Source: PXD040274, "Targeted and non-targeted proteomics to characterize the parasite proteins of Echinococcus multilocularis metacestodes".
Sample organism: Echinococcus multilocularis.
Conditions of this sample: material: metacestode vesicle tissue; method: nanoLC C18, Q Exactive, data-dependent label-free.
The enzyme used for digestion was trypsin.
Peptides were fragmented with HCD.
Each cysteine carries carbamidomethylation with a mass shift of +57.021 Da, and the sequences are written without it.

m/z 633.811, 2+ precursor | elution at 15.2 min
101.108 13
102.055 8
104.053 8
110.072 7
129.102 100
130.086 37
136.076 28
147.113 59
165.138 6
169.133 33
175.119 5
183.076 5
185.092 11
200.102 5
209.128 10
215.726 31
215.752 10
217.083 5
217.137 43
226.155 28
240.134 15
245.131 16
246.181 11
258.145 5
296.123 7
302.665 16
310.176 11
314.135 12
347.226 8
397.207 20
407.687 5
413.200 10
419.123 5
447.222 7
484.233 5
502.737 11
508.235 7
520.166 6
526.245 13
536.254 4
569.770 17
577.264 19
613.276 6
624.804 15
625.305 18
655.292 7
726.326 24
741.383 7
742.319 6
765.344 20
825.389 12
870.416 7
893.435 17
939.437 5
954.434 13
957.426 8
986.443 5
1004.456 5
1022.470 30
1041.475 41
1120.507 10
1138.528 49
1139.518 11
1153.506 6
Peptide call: KPSEVAEESYK - probable
Theoretical neutral mass: 1265.6139 Da; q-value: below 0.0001; Species: Echinococcus multilocularis
Labelled peaks: y1 = 147.113, y2 = 310.176, y3 = 397.207, y4 = 526.245, y5 = 655.292, y6 = 726.326, y7 = 825.389, y7²⁺ = 413.200, y8 = 954.434, y9 = 1041.475, y10 = 1138.528, y10²⁺ = 569.770, b2 = 226.155, b7 = 741.383, b8 = 870.416, b10 = 1120.507, y1-H2O = 129.102, y1-NH3 = 130.086, y4-H2O = 508.235, b2-NH3 = 209.128, b9-H2O = 939.437, a1 = 101.108, precursor-H2O²⁺ = 624.804, precursor-NH3²⁺ = 625.305, int. PS = 185.092, int. SE = 217.083, int. PSE-H2O = 296.123, int. PSE = 314.135, immonium E = 102.055, immonium Y = 136.076